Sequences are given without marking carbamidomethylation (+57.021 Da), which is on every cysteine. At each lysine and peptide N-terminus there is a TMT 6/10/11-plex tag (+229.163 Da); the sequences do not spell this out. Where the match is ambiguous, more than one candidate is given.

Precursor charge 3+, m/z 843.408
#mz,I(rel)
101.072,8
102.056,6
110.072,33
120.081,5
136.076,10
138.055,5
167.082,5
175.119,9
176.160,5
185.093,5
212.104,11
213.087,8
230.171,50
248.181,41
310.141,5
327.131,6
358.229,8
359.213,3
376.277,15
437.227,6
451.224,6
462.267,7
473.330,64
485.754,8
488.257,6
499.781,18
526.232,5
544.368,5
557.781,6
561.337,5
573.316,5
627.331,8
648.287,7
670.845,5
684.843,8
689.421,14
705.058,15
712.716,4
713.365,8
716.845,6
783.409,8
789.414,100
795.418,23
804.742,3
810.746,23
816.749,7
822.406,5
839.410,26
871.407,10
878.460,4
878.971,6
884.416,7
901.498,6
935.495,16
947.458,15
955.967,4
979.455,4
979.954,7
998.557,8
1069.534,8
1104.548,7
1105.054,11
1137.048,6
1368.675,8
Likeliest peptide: EECPRPM[Oxidation]SISPPDFS[Phospho]PK [99%]
Formula: C101[13C]8H173N24[15N]2O36PS2 | Calculated mass: 2527.1894 Da | Matched intensity: 36% | Protein match: Microtubule-associated protein 1B (Map1b, P14873) | Location: 1607-1623 | Protein's organism: Mus musculus
Fragment ions: 376.277 is y1 | 473.330 is y2 | 359.213 is b1 | 488.257 is b2 | 648.287 is b3 | 451.224 is b5 2+ | 716.845 is b10 2+ | 871.407 is b13 2+ | 689.421 is y4-H3PO4 | 901.498 is y6-H3PO4 | 998.557 is y7-H3PO4 | 499.781 is y7-H3PO4 2+ | 884.416 is b5-NH3 | 1368.675 is b10-CH4SO | 979.455 is b15-H3PO4 2+ | 810.746 is precursor-H3PO4 3+ | 310.141 is int PPD | 102.056 is immonium E | 120.081 is immonium F | 230.171 is whole tag | 979.954 is b15-H3PO4 2+ iso1

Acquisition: This one is from Mus musculus. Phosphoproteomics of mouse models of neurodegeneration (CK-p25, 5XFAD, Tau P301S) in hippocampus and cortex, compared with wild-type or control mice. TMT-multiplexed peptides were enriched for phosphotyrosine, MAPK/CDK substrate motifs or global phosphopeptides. Recorded for this sample: method: TMT labelled, phosphopeptide enrichment, LC-MS/MS. The sample was digested using trypsin. Precursor fragmentation: HCD.